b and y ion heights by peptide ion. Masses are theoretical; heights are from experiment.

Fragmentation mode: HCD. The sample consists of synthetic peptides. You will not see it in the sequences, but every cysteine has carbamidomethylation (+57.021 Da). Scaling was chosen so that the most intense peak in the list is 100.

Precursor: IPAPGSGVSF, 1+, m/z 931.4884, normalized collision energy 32
211.144 7 b2
253.118 3 y2
282.181 3 b3
379.234 2 b4
436.255 2 b5
496.240 1 y5
523.287 3 b6
553.262 2 y6
580.309 5 b7
650.314 100 y7
679.377 11 b8
721.352 10 y8
766.409 4 b9
818.404 18 y9

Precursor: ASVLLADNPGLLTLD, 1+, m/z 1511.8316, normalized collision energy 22
484.313 2 b5
555.350 2 b6
670.377 3 b7
728.419 100 y7
784.420 17 b8
842.462 19 y8
881.473 4 b9
938.494 8 b10
957.489 5 y9
1028.526 8 y10
1051.578 37 b11
1141.610 6 y11
1164.662 54 b12
1254.694 4 y12
1265.710 25 b13
1353.762 1 y13
1378.794 13 b14

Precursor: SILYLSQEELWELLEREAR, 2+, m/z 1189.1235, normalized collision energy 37
175.119 35 y1
201.123 91 b2
246.156 37 y2
314.207 100 b3
375.199 15 y3
477.271 23 b4
531.300 17 y4
601.320 7 y9++
657.862 10 y10++
660.342 5 y5
722.383 20 y11++
786.904 5 y12++
886.510 12 y7
894.450 10 y14++
950.992 12 y15++
1032.523 22 y16++
1089.066 17 y17++
1201.632 7 y9
1314.716 8 y10
1443.759 6 y11
1787.892 11 y14
1900.976 5 y15

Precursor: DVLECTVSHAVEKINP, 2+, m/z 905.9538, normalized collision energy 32
116.071 50 y1
215.103 100 b2
230.114 35 y2
328.187 60 b3
343.198 9 y3
457.229 34 b4
471.293 11 y4
699.404 9 y6
718.308 16 b6
742.364 14 y13++
791.401 43 b14++
798.906 14 y14++
848.422 97 b15++
994.532 16 y9
1093.600 10 y10
1112.504 33 b10
1211.573 45 b11
1340.615 31 b12

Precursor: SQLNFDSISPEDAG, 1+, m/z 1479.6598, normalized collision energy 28
216.098 15 b2
329.182 8 b3
443.225 15 b4
488.199 82 y5
575.231 100 y6
590.293 27 b5
688.315 20 y7
705.320 31 b6
775.347 23 y8
792.352 40 b7
890.374 7 y9
905.436 54 b8
992.468 71 b9
1037.442 9 y10
1089.521 5 b10
1151.485 8 y11
1218.564 9 b11
1264.569 8 y12
1333.591 10 b12
1404.628 16 b13

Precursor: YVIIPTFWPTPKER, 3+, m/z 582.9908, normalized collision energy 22
263.139 34 b2
376.223 22 b3
489.307 6 b4
530.782 1 y8++
581.306 1 y9++
629.833 100 y10++
686.375 25 y11++
727.410 7 y6
742.917 61 y12++
792.451 3 y13++
913.489 2 y7
1258.658 2 y10